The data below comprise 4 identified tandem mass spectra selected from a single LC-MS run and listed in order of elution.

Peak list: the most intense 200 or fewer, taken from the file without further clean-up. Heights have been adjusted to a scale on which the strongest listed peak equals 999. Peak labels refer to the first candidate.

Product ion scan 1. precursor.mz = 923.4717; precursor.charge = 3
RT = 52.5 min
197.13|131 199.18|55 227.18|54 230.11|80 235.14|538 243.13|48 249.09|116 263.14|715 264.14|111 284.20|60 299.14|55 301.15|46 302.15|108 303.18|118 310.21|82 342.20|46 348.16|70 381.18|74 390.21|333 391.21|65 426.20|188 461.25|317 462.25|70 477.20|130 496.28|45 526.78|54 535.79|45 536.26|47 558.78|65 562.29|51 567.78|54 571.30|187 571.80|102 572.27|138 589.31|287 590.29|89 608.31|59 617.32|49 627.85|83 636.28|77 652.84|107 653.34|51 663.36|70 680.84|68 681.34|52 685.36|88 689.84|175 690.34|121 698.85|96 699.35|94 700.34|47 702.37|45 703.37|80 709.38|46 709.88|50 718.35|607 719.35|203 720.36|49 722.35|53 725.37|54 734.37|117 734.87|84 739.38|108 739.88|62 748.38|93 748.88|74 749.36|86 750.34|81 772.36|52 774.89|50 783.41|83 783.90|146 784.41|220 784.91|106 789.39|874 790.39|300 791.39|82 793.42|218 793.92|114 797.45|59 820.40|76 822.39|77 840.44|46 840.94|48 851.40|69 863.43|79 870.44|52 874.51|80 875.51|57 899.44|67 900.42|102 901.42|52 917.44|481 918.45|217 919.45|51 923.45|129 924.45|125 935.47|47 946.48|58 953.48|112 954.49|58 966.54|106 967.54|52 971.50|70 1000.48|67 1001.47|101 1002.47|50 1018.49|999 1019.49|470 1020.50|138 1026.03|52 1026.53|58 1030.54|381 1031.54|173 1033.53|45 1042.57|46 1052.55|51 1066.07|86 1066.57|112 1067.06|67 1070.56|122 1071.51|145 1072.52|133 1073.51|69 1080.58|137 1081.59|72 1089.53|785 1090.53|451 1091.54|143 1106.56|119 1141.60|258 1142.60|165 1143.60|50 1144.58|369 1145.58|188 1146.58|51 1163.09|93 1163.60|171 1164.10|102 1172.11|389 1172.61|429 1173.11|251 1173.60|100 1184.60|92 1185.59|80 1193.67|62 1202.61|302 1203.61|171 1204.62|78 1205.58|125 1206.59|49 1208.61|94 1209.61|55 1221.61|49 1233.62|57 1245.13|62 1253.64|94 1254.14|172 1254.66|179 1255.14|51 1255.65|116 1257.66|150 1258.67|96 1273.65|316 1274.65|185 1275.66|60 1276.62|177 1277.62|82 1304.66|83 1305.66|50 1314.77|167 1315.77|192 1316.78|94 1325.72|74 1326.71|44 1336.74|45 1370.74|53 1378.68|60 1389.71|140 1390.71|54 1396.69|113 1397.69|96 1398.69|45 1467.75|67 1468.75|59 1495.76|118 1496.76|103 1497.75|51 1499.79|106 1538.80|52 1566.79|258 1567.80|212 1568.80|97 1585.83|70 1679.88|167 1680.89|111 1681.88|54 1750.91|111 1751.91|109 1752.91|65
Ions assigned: 1018.49 y(9); 789.39 y(7); 1089.53 y(10); 263.14 b(2); 718.35 y(6); 235.14 a(2); 917.44 y(8); 1019.49 y(9) isotope; 1090.53 y(10) isotope; 1172.61 y(22)++ isotope; 1172.11 y(22)++; 390.21 y(3); 461.25 y(4); 1273.65 y(12); 1202.61 y(11); 790.39 y(7) isotope; 589.31 y(5); 1566.79 b(14); 1173.11 y(22)++ 2nd isotope; 784.41 b(14)++ isotope; 918.45 y(8) isotope; 1567.80 b(14) isotope; 719.35 y(6) isotope; 426.20 b(3); 1274.65 y(12) isotope; 689.84 b(12)-H2O++; 1254.14 y(23)++ isotope; 1203.61 y(11) isotope; 1163.60 y(22)-NH3++; 1679.88 b(15); 783.90 b(14)++; 1071.51 y(10)-H2O; 1091.54 y(10) 2nd isotope; 572.27 y(5)-NH3; 1020.50 y(9) 2nd isotope; 1072.52 y(10)-H2O isotope; 690.34 b(12)-H2O++ isotope; 303.18 y(2); 1495.76 b(13); 1396.69 b(12); 1066.57 y(20)++ isotope; 1680.89 b(15) isotope; 264.14 b(2) isotope; 1750.91 b(16); 1751.91 b(16) isotope; 739.38 b(13)-H2O++; 784.91 b(14)++ 2nd isotope; 1496.76 b(13) isotope; 1164.10 y(22)-NH3++ isotope; 900.42 y(8)-NH3; 1001.47 y(9)-NH3; 1173.60 y(22)++ 3rd isotope; 1568.80 b(14) 2nd isotope; 698.85 b(12)++; 1397.69 b(12) isotope; 1208.61 b(10); 1253.64 y(23)++; 699.35 b(12)++ isotope; 748.38 b(13)++; 1163.09 y(22)-H2O++; 1184.60 y(11)-H2O; 1066.07 y(20)++; 791.39 y(7) 2nd isotope; 230.11 TQ internal; 1204.62 y(11) 2nd isotope; 748.88 b(13)++ isotope; 462.25 y(4) isotope; 851.40 b(7); 1067.06 y(20)++ 2nd isotope; 899.44 y(8)-H2O; 1000.48 y(9)-H2O; 1752.91 b(16) 2nd isotope; 391.21 y(3) isotope; 1245.13 y(23)-NH3++; 739.88 b(13)-H2O++ isotope; 1275.66 y(12) 2nd isotope; 1378.68 b(12)-H2O; 284.20 VAL internal; 1026.53 b(19)++ isotope; 1233.62 b(23)++; 1681.88 b(15) 2nd isotope; 1026.03 b(19)++; 772.36 y(7)-NH3; 901.42 y(8)-NH3 isotope; 1538.80 a(14); 1497.75 b(13) 2nd isotope; 919.45 y(8) 2nd isotope; 774.89 b(14)-H2O++; 1002.47 y(9)-NH3 isotope; 720.36 y(6) 2nd isotope; 840.94 b(15)++ isotope; 700.34 y(6)-H2O; 536.26 y(10)-H2O++; 301.15 ATQ internal; 840.44 b(15)++; 1398.69 b(12) 2nd isotope
Assignment: VYYPDGRPFLSTVALATQAEQASQR - 99%
PTMs: none
Protein: Sll0995 protein (sll0995, P73130)
Taxon: Synechocystis sp.
Likely interfering peptide: M[+15.9949]TVELINPIAIEQGM[+15.9949]R (2+), giving 249.09 b(2); 348.16 b(3); 477.20 b(4); 590.29 b(5); 636.28 y(5); 703.37 b(6); 749.36 y(6); 820.40 y(7); 1030.54 y(9); 1144.58 y(10); 1257.66 y(11); 1370.74 y(12); 1499.79 y(13)

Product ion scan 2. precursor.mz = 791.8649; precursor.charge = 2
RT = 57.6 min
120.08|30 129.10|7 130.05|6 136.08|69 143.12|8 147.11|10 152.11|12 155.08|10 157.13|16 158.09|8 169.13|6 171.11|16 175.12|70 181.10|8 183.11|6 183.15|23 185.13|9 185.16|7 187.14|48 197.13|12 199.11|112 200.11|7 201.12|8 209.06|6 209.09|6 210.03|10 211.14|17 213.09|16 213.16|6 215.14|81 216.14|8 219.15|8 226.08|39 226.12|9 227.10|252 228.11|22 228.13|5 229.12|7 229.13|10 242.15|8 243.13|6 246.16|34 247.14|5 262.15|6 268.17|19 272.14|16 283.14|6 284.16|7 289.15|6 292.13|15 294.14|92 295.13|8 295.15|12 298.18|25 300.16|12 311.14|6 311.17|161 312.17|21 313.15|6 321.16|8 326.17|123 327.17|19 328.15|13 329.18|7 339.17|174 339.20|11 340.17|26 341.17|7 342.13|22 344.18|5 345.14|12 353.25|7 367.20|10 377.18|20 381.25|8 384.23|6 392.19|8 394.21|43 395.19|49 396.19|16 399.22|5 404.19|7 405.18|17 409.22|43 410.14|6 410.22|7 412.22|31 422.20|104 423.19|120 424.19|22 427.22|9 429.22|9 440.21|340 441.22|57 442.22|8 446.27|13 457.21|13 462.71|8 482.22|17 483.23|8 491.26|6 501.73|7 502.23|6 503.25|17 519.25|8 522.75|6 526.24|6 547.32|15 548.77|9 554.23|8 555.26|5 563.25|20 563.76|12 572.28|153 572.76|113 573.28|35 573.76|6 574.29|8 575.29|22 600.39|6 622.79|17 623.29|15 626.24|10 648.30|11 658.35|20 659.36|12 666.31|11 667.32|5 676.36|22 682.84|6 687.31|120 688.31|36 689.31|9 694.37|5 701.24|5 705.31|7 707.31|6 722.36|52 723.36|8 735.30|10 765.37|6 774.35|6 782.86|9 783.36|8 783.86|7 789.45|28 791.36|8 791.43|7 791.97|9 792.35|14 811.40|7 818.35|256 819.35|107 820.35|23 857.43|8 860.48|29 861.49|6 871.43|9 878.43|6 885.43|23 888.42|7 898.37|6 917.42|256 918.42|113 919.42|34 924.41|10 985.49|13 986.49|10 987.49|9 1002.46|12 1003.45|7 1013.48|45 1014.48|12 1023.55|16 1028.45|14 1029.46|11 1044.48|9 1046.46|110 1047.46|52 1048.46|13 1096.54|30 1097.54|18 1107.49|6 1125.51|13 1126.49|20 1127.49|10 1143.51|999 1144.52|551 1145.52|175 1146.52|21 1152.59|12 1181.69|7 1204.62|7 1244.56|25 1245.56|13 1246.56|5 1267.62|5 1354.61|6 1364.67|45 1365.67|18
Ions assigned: 1143.51 y(9); 1144.52 y(9) isotope; 440.21 b(4); 917.42 y(7); 818.35 y(6); 227.10 PE internal; 1145.52 y(9) 2nd isotope; 339.17 b(3); 311.17 a(3); 572.28 y(4); 326.17 PEV internal; 423.19 b(4)-NH3; 687.31 y(5); 918.42 y(7) isotope; 199.11 TP internal; 1046.46 y(8); 819.35 y(6) isotope; 422.20 b(4)-H2O; 215.14 LT internal; 175.12 y(1); 136.08 imm Y; 441.22 b(4) isotope; 1047.46 y(8) isotope; 187.14 LT-CO internal; 409.22 y(3); 226.08 b(2); 688.31 y(5) isotope; 573.28 y(4) isotope; 246.16 y(2); 919.42 y(7) 2nd isotope; 412.22 a(4); 340.17 b(3) isotope; 1244.56 y(10); 820.35 y(6) 2nd isotope; 228.11 PE internal isotope; 424.19 b(4)-NH3 isotope; 1146.52 y(9) 3rd isotope; 312.17 a(3) isotope; 563.25 y(9)-H2O++; 1126.49 y(9)-NH3; 327.17 PEV internal isotope; 622.79 y(10)++; 171.11 TP-CO internal; 623.29 y(10)++ isotope; 1028.45 y(8)-H2O; 1245.56 y(10) isotope; 1048.46 y(8) 2nd isotope; 457.21 PEVM internal; 328.15 TPE internal; 1125.51 y(9)-H2O; 197.13 LT-H2O internal; 563.76 y(9)-H2O++ isotope; 648.30 b(6)-H2O; 1029.46 y(8)-H2O isotope; 666.31 b(6); 1127.49 y(9)-NH3 isotope; 735.30 PEVMDY internal; 229.13 y(2)-NH3; 689.31 y(5) 2nd isotope; 427.22 TPEV internal; 782.86 precursor-H2O++; 392.19 y(3)-NH3; 181.10 TP-H2O internal; 321.16 b(3)-H2O; 574.29 y(4) 2nd isotope; 201.12 EV-CO internal; 519.25 b(5)-H2O; 216.14 LT internal isotope; 783.36 precursor-H2O++ isotope; 158.09 y(1)-NH3; 442.22 b(4) 2nd isotope; 200.11 TP internal isotope; 229.12 EV internal; 783.86 precursor-H2O++ 2nd isotope; 329.18 NLT internal; 410.22 y(3) isotope; 209.09 PE-H2O internal; 209.06 b(2)-NH3; 765.37 b(7); 410.14 MDY internal; 555.26 y(4)-NH3; 1246.56 y(10) 2nd isotope; 667.32 b(6) isotope; 228.13 NL internal
Assignment: [-17.0265]-QNLTPEVMDYYAR - 99%
PTMs: cyclisation to pyroglutamate on the N-terminus
Protein: Sll1305 protein (sll1305, P73598)
Taxon: Synechocystis sp.

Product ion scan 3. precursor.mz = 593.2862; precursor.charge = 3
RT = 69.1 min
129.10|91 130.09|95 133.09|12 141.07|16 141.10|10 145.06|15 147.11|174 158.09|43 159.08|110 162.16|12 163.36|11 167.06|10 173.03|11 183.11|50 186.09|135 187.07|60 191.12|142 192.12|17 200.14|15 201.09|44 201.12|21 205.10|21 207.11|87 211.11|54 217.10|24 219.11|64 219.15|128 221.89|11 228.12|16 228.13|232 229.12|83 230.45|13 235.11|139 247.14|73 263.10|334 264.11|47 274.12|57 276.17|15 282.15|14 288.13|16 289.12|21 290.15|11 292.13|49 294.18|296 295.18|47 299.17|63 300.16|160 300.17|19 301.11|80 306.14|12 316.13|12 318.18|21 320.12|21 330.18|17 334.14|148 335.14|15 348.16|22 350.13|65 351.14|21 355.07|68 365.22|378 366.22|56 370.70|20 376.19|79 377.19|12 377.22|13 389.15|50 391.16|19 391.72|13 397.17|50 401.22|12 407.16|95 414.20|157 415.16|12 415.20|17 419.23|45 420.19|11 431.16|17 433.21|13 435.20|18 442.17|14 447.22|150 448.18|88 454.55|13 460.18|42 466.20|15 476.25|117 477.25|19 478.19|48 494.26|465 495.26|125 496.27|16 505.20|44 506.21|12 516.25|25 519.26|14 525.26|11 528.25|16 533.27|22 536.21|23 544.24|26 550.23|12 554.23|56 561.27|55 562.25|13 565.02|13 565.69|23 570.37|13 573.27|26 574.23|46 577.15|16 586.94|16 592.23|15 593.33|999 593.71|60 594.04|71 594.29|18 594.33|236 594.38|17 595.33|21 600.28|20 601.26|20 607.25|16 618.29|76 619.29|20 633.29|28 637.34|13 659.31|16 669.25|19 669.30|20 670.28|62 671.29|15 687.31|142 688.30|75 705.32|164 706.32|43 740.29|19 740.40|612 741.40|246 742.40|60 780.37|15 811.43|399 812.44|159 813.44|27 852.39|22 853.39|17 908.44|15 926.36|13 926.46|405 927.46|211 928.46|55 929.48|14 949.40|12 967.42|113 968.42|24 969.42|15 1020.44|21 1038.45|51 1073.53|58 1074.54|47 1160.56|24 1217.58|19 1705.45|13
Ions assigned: 740.40 y(6); 494.26 y(4); 926.46 y(8); 811.43 y(7); 365.22 y(3); 263.10 DF internal; 294.18 y(2); 741.40 y(6) isotope; 228.13 b(2); 927.46 y(8) isotope; 147.11 y(1); 705.32 b(7); 300.16 VEA internal; 812.44 y(7) isotope; 414.20 b(4); 447.22 AFVE internal; 334.14 ADF internal; 191.12 AF-CO internal; 687.31 b(7)-H2O; 235.11 SF internal; 186.09 NA internal; 219.15 FV-CO internal; 495.26 y(4) isotope; 476.25 y(4)-H2O; 967.42 b(9); 159.08 AD-CO internal; 407.16 DFGS internal; 130.09 y(1)-NH3; 129.10 y(1)-H2O; 448.18 NADF internal; 207.11 SF-CO internal; 229.12 VE internal; 301.11 NAD internal; 376.19 FVE internal; 618.29 b(6); 247.14 FV internal; 350.13 SFD internal; 219.11 AF internal; 299.17 b(3); 187.07 AD internal; 742.40 y(6) 2nd isotope; 1073.53 y(9); 274.12 FGS-H2O internal; 366.22 y(3) isotope; 928.46 y(8) 2nd isotope; 561.27 b(5); 211.11 b(2)-NH3; 1038.45 b(10); 183.11 y(3)++; 397.17 b(4)-NH3; 292.13 FGS internal; 264.11 DF internal isotope; 295.18 y(2) isotope; 1074.54 y(9) isotope; 201.09 EA internal; 158.09 NA-CO internal; 706.32 b(7) isotope; 813.44 y(7) 2nd isotope; 544.24 b(5)-NH3; 1160.56 y(10); 217.10 SF-H2O internal; 968.42 b(9) isotope; 348.16 EAF internal; 533.27 a(5); 852.39 b(8); 201.12 VE-CO internal; 318.18 AFV internal; 320.12 DFG internal; 351.14 SFD internal isotope; 1020.44 b(10)-H2O; 205.10 FG internal; 619.29 b(6) isotope; 600.28 b(6)-H2O; 601.26 b(6)-NH3; 370.70 y(6)++; 300.17 b(3) isotope; 391.16 ADFG internal; 477.25 y(4)-H2O isotope; 1217.58 y(11); 853.39 b(8) isotope; 192.12 AF-CO internal isotope; 415.20 b(4) isotope; 496.27 y(4) 2nd isotope; 276.17 y(2)-H2O; 335.14 ADF internal isotope; 145.06 GS internal; 969.42 b(9) 2nd isotope; 908.44 y(8)-H2O; 200.14 a(2); 282.15 b(3)-NH3; 433.21 DAFV internal; 377.19 FVE internal isotope; 949.40 b(9)-H2O
Assignment: INADFGSFDAFVEAFK - 99%
PTMs: none
Protein: Superoxide dismutase [Fe] (sodB, P77968)
Taxon: Synechocystis sp.

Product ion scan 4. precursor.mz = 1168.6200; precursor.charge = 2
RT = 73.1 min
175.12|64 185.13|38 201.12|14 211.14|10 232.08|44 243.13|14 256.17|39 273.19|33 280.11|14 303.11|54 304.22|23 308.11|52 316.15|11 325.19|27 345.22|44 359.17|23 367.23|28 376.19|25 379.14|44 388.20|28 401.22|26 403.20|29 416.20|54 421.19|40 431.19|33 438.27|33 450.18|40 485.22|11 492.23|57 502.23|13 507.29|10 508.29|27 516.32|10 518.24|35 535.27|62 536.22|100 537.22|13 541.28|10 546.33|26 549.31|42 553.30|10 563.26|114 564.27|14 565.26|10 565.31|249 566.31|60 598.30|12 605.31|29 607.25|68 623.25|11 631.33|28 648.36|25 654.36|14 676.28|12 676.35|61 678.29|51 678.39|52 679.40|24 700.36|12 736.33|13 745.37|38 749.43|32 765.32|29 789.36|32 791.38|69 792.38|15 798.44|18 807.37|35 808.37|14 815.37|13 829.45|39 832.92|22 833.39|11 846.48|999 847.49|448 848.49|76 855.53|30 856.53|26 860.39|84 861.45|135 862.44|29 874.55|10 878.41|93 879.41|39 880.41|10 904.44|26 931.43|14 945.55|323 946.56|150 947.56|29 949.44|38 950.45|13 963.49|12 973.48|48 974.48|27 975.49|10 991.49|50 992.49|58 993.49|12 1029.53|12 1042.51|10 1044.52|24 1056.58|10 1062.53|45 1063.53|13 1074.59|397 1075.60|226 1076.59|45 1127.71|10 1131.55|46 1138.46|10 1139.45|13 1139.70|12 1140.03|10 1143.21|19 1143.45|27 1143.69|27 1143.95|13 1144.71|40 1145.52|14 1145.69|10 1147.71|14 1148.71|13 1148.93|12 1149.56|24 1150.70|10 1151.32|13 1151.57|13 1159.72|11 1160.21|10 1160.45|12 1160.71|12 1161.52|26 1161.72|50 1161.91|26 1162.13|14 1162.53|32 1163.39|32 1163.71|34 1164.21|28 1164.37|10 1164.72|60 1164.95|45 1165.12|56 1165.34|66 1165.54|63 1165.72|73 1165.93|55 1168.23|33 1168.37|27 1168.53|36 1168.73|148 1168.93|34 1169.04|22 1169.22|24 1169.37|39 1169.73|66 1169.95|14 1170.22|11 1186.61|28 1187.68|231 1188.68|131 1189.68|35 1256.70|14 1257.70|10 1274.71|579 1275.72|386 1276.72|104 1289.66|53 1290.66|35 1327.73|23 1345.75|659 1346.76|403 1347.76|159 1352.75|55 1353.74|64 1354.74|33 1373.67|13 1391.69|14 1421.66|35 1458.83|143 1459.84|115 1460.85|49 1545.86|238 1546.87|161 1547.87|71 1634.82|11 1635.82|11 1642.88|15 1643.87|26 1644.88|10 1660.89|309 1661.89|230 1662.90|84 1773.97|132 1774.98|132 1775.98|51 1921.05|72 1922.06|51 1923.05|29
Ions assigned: 846.48 y(8); 1345.75 y(13); 1274.71 y(12); 847.49 y(8) isotope; 1346.76 y(13) isotope; 1074.59 y(10); 1275.72 y(12) isotope; 945.55 y(9); 1660.89 y(16); 565.31 y(5); 1545.86 y(15); 1187.68 y(11); 1661.89 y(16) isotope; 1075.60 y(10) isotope; 1546.87 y(15) isotope; 1347.76 y(13) 2nd isotope; 946.56 y(9) isotope; 1458.83 y(14); 1773.97 y(17); 1774.98 y(17) isotope; 1188.68 y(11) isotope; 1459.84 y(14) isotope; 563.26 b(5); 1276.72 y(12) 2nd isotope; 536.22 C[+57.0215]FLD internal; 878.41 b(8); 860.39 b(8)-H2O; 1662.90 y(16) 2nd isotope; 848.49 y(8) 2nd isotope; 1921.05 y(18); 1547.87 y(15) 2nd isotope; 791.38 b(7); 175.12 y(1); 535.27 a(5); 676.35 b(6); 566.31 y(5) isotope; 992.49 b(9) isotope; 492.23 AC[+57.0215]FL internal; 416.20 b(4); 303.11 AAC[+57.0215] internal; 308.11 C[+57.0215]F internal; 678.39 y(6); 1775.98 y(17) 2nd isotope; 1922.06 y(18) isotope; 991.49 b(9); 1460.85 y(14) 2nd isotope; 973.48 b(9)-H2O; 1131.55 b(11)-H2O; 1062.53 b(10); 1076.59 y(10) 2nd isotope; 232.08 AC[+57.0215] internal; 379.14 AC[+57.0215]F internal; 345.22 y(3); 421.19 C[+57.0215]FL internal; 450.18 AAC[+57.0215]F internal; 256.17 b(3); 829.45 y(8)-NH3; 879.41 b(8) isotope; 185.13 b(2); 1189.68 y(11) 2nd isotope; 749.43 y(7); 1923.05 y(18) 2nd isotope; 947.56 y(9) 2nd isotope; 388.20 a(4); 974.48 b(9)-H2O isotope; 508.29 y(4); 1643.87 y(16)-NH3; 376.19 FLD internal; 648.36 a(6); 1149.56 b(11); 1044.52 b(10)-H2O; 679.40 y(6) isotope; 1327.73 y(13)-H2O; 1642.88 y(16)-H2O; 792.38 b(7) isotope; 280.11 C[+57.0215]F-CO internal; 201.12 SL internal; 1256.70 y(12)-H2O; 1391.69 b(13); 564.27 b(5) isotope; 243.13 LE internal; 1063.53 b(10) isotope; 537.22 C[+57.0215]FLD internal isotope; 1373.67 b(13)-H2O; 963.49 a(9); 993.49 b(9) 2nd isotope; 316.15 LDS internal; 880.41 b(8) 2nd isotope; 1056.58 y(10)-H2O; 1644.88 y(16)-NH3 isotope; 1257.70 y(12)-H2O isotope; 975.49 b(9)-H2O 2nd isotope
Assignment: LAAC[+57.0215]FLDSLASLEVPAIGYGIR - 99%
PTMs: carbamidomethylation on C4
Protein: Alpha-1,4 glucan phosphorylase (glgP, P73546)
Taxon: Synechocystis sp.

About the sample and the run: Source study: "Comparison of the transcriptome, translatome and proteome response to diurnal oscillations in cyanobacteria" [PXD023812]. The origin of the sample is Synechocystis sp. PCC 6803 substr. GT-I. Sample conditions: strain: PCC 6803 substrain GT-I; material: cells; medium: BG-11; setting: turbidostat photobioreactor, artificial day-night light regime, 7% CO2. For digestion, trypsin was used. Mass spectrometer Q Exactive HF, fragmentation HCD.